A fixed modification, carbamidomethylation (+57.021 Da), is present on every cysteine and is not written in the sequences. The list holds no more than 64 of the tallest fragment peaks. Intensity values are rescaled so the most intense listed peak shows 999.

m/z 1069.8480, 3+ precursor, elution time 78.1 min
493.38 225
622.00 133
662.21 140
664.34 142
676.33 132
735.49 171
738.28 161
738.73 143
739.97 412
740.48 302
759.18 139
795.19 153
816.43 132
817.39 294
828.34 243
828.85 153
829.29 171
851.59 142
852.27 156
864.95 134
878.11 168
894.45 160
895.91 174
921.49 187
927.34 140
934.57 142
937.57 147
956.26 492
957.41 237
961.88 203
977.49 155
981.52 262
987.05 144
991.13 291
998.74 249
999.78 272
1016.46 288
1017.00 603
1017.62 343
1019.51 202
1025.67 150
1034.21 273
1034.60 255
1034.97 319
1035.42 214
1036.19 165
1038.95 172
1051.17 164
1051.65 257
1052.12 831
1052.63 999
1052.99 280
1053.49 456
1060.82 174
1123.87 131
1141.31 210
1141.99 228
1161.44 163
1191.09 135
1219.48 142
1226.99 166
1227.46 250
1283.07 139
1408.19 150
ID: no confident match
Precursor neutral mass: 3206.522 Da

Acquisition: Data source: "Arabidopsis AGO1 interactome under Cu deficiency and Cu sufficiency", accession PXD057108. Derived from Arabidopsis thaliana. Seedlings grown 12 days on Cu-sufficient or Cu-deficient plates; TST-AGO1 complexes purified on Strep-Tactin XT; short SDS-PAGE, in-gel trypsin digestion, C18 desalting; nanoLC C18 60 min gradient, Orbitrap Fusion positive DDA Top50 with CID ion-trap MS/MS. Conditions of this sample: strain: Col-0; material: seedlings; time: 12 days growth; extract: Strep-Tactin affinity purification of TST-AGO1 complexes. The protein sample was treated with trypsin for digestion. Instrument = Orbitrap Fusion; fragmentation = CID. Fragment m/z values are accurate only to about 0.5.